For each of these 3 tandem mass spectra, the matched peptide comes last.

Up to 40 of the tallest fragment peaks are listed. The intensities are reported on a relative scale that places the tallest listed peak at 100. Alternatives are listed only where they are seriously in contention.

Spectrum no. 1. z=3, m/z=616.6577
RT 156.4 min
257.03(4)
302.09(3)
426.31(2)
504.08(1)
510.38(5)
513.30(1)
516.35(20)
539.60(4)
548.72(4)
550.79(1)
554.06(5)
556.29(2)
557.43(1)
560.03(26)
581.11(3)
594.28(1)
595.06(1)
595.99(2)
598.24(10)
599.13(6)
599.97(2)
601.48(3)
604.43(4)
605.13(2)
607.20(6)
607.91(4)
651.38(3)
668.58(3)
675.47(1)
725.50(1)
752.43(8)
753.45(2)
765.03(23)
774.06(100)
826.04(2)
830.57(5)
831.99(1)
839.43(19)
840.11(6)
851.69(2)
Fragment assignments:
302.09: b3
516.35: y14^3
548.72: b11^2
560.03: y15^3
651.38: y5
668.58: y12^2
752.43: y6
753.45: y6 iso1
765.03: y14-18^2
774.06: y14^2
839.43: b8 or y15^2
Plausible peptides:
1. GLMPNPKTGTVTFEVEK	99%
Mods: none | Monoisotopic mass: 1846.9499 Da | Bond coverage: 5 of 16 | Residues whose order the peaks leave open: G1-L2, P4-N5, P6-V11, F13-K17

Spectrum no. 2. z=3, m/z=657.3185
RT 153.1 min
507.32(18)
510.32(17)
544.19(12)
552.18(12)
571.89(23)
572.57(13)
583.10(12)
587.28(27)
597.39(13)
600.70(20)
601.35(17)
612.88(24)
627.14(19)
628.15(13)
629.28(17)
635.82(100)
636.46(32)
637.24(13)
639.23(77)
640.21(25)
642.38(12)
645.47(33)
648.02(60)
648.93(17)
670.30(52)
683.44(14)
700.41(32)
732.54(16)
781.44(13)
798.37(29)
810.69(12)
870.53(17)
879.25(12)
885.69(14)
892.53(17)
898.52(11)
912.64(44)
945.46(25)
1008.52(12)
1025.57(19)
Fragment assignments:
507.32: y5
587.28: b5 or y10^2
635.82: y11^2
670.30: y6
683.44: y12-18^2 or b6-17
700.41: b6
732.54: b12^2
798.37: y7
870.53: y15^2
912.64: b16^2
945.46: y8
1025.57: b9
Plausible peptides:
1. TEIENLPDLFQYSSDAK	99%
Mods: none | Monoisotopic mass: 1968.9317 Da | Bond coverage: 7 of 16 | Residues whose order the peaks leave open: T1-E2, I3-L6, P7-L9, S13-A16

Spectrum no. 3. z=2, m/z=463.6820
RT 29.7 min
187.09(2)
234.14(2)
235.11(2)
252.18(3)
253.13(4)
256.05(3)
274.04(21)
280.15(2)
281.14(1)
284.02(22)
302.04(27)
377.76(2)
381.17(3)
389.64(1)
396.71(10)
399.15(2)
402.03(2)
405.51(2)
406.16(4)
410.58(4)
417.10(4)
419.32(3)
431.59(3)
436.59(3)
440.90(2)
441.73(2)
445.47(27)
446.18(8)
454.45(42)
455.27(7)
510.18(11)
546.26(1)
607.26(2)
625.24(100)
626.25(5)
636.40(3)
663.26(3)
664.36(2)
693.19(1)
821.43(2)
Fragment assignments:
234.14: y2
274.04: a2
284.02: b2-18
302.04: b2
381.17: y3
406.16: y6^2
417.10: b3
454.45: parent-18^2
510.18: y4
625.24: y5
626.25: y5 iso1
693.19: b5
Plausible peptides:
1. DWDEM[Oxidation]SK	99%
Mods: oxidation on M5 | Monoisotopic mass: 925.3487 Da | Bond coverage: 5 of 6 | Residues whose order the peaks leave open: S6-K7

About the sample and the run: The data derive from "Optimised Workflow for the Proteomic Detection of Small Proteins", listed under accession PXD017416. The sample: organism: Bacillus subtilis; strain: 168 trp+; material: cells; extract: Arg-C digest; method: LTQ Orbitrap Elite, CID. Tandem mass spectra were obtained by CID. Fragment m/z values are accurate only to about 0.5.